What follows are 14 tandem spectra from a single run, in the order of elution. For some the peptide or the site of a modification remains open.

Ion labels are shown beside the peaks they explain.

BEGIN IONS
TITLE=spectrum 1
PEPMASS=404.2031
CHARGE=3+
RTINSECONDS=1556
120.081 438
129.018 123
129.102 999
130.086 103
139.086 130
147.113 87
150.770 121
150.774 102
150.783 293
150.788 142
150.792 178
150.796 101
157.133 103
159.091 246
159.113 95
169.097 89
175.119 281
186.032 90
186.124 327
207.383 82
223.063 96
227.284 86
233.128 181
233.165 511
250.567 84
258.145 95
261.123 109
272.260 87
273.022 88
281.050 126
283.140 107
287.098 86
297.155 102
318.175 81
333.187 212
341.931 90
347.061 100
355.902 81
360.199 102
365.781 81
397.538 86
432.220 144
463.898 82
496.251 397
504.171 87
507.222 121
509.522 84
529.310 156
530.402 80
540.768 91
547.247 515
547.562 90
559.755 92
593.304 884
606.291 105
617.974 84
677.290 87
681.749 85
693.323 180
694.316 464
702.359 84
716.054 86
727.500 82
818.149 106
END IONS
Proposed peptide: not identified

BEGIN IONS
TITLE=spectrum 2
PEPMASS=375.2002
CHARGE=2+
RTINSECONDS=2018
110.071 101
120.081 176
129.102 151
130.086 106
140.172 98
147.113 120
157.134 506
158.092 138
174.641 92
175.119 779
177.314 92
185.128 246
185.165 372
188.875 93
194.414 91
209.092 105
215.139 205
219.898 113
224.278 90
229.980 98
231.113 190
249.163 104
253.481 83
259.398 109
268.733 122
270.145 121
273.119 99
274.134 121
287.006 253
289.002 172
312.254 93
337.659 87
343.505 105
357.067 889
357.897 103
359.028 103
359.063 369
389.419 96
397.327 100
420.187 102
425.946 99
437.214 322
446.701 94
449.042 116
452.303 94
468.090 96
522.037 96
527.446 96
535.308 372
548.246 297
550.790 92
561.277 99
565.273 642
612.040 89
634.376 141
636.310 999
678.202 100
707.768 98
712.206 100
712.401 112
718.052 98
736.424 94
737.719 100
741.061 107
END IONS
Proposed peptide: unassigned

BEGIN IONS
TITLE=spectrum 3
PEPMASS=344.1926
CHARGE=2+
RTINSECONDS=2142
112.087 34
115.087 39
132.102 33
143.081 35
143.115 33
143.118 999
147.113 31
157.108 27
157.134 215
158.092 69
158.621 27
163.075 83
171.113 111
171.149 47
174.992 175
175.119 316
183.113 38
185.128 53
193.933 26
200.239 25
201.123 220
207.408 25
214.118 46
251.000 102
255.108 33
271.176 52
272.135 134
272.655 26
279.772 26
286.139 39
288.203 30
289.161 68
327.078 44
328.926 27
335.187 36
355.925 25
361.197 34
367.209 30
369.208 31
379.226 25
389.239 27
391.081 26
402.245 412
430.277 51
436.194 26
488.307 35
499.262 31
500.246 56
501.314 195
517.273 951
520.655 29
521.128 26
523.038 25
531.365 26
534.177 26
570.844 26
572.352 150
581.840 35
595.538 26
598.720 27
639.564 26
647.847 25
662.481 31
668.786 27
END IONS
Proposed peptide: unassigned

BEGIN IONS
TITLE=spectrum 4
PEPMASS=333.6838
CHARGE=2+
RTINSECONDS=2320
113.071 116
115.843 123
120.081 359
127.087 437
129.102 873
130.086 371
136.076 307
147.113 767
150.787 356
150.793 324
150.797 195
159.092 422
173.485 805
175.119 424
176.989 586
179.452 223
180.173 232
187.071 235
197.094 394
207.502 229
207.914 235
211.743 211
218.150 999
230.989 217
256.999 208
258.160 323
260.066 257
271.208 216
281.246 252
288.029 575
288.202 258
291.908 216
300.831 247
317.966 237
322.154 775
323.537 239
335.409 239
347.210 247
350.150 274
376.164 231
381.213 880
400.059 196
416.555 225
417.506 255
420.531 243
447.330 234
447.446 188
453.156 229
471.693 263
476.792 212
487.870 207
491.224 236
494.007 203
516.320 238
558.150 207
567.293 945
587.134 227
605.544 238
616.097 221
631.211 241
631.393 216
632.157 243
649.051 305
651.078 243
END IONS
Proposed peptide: not identified

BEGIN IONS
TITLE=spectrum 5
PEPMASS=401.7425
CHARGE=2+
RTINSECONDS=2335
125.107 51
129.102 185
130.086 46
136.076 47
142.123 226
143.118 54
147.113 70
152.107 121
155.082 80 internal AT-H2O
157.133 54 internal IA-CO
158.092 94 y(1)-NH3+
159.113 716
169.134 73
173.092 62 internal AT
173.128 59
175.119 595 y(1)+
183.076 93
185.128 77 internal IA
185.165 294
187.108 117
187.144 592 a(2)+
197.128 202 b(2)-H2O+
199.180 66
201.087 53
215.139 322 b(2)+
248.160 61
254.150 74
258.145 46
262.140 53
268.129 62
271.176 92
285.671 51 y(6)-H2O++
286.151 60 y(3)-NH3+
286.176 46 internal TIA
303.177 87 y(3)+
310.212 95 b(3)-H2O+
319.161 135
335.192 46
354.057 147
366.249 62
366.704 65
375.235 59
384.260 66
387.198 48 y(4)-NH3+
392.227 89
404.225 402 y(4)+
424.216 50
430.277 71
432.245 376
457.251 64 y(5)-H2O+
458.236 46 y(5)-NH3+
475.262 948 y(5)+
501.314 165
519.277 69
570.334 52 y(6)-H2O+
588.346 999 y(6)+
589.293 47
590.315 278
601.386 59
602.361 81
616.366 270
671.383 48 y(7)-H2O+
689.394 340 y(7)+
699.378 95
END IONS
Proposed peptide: LTIATGAR - high
Molecular formula: C34H63N11O11; Error: -0.5 ppm; Order not fixed by the main ion series: G6-A7

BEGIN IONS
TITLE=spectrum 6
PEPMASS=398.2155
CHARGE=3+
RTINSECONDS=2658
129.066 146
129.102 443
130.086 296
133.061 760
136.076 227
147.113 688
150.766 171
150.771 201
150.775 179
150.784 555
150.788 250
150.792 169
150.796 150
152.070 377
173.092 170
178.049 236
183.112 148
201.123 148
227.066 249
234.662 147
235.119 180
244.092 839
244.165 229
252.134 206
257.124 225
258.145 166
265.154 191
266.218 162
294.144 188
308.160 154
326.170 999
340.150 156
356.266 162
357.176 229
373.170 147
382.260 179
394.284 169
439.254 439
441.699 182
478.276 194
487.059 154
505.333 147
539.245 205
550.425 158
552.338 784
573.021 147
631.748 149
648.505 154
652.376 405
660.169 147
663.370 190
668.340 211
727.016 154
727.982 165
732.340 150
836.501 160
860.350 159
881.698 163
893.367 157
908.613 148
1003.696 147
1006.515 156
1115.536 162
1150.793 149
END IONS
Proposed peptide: unassigned

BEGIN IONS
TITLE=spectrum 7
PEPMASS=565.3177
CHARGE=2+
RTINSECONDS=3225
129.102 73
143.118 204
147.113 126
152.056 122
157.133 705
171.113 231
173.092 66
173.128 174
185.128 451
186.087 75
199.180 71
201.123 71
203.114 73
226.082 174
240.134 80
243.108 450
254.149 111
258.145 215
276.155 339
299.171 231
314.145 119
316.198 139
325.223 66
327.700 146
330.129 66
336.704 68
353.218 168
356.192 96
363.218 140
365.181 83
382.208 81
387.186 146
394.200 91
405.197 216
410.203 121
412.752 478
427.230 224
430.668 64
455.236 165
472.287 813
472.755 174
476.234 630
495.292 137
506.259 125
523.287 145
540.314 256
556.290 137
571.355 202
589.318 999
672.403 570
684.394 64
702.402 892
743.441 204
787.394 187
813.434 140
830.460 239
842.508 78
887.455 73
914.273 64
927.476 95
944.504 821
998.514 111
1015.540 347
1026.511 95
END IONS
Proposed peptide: no confident match

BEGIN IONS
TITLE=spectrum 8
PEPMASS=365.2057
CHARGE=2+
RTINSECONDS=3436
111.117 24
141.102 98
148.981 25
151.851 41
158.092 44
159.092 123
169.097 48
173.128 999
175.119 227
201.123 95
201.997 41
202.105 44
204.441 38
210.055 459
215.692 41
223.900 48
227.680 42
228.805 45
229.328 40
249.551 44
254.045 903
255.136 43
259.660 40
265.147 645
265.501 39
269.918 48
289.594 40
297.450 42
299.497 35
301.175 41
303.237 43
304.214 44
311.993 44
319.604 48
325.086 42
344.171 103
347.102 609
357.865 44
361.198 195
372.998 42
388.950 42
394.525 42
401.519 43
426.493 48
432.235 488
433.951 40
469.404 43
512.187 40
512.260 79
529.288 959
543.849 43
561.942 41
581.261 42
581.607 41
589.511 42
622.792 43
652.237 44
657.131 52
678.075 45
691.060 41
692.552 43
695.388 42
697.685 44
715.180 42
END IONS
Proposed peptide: unknown

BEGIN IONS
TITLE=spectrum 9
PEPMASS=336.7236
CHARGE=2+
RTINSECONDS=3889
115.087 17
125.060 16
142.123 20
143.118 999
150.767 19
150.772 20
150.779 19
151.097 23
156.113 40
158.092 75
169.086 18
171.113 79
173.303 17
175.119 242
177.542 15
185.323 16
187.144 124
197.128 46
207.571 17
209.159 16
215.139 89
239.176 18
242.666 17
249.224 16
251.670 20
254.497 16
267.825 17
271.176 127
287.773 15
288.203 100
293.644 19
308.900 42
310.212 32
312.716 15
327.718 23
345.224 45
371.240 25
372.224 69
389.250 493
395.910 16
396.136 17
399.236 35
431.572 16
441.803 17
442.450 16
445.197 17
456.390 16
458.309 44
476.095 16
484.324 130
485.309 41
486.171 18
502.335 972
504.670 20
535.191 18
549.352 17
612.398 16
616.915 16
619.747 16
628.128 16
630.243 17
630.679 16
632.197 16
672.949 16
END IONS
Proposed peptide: no peptide assigned

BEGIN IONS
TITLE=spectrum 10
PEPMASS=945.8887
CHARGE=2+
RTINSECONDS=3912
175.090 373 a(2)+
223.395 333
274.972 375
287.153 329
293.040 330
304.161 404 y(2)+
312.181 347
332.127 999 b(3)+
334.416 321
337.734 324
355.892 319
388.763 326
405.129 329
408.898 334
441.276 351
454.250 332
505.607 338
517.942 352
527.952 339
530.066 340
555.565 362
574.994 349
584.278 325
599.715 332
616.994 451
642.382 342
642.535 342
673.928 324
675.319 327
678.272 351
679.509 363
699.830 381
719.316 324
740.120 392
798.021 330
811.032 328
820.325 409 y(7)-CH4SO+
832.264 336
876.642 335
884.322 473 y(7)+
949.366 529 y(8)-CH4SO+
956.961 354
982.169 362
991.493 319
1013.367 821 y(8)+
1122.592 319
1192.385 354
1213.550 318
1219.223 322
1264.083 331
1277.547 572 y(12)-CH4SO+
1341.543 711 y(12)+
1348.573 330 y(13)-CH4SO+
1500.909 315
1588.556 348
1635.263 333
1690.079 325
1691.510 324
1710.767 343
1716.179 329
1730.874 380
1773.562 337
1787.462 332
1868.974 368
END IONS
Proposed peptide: AMEFAGSAIEGM(ox)NM(ox)DER - fairly high
Molecular formula: C75H119N21O30S3; Error: +1.8 ppm; Order not fixed by the main ion series: A1-E3, F4-A5, G6-I9, G11-D15, E16-R17

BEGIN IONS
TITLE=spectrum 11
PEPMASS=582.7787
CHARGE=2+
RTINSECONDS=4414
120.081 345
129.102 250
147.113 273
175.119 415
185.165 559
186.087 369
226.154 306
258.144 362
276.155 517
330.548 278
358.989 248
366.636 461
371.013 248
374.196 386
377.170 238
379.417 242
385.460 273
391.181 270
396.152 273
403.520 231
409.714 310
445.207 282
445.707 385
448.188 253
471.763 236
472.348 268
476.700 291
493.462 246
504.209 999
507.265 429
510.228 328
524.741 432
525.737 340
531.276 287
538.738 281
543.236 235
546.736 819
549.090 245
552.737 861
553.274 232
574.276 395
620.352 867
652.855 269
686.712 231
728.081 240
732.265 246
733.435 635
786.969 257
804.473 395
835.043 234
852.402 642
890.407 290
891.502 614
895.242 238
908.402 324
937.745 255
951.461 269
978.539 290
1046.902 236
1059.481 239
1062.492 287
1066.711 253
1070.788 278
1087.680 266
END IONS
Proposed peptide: unassigned

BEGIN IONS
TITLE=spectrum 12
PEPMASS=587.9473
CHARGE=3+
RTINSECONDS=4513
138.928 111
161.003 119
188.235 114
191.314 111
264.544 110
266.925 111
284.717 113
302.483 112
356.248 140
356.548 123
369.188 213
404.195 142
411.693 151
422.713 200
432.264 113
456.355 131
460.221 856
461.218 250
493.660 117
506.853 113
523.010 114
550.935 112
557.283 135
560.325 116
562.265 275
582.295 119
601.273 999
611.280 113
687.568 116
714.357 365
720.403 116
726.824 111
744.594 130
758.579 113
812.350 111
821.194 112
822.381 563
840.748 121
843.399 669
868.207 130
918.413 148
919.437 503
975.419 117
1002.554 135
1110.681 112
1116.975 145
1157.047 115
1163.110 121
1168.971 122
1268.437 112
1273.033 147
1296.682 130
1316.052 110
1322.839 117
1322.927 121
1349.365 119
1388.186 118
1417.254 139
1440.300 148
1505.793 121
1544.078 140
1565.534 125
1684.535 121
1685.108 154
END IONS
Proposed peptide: not identified

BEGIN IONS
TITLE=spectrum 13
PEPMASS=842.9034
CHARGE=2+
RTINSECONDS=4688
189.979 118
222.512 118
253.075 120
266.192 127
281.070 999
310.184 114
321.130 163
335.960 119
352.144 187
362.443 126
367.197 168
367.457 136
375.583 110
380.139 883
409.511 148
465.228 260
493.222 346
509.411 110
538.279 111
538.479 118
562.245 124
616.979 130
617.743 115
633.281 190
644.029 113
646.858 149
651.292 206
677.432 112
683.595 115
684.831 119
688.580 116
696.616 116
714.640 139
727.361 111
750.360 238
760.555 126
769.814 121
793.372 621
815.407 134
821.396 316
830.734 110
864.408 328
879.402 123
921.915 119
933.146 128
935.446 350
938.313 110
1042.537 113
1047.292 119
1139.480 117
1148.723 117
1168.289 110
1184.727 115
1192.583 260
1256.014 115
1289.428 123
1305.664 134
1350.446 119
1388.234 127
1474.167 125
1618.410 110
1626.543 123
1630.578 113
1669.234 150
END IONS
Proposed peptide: none found

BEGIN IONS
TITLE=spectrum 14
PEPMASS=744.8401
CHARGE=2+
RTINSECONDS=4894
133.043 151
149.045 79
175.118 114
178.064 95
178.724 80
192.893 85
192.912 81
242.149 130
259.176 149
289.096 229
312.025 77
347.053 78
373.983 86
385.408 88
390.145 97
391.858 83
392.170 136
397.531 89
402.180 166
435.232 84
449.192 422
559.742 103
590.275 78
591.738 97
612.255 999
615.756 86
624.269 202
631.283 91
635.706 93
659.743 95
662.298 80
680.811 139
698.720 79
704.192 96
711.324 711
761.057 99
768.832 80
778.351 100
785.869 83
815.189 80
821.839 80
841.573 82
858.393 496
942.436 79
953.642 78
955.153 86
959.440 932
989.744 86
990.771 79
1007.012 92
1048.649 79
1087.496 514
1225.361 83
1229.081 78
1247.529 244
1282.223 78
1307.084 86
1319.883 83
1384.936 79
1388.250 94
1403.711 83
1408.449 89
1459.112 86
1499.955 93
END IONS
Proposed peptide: unknown

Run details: Sample from Chlamydomonas reinhardtii. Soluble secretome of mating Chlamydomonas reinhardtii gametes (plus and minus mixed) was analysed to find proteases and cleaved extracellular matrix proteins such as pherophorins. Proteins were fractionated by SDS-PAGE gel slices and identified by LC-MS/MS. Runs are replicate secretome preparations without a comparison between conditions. Peptides were produced with trypsin as the protease. These spectra were measured on Orbitrap Fusion.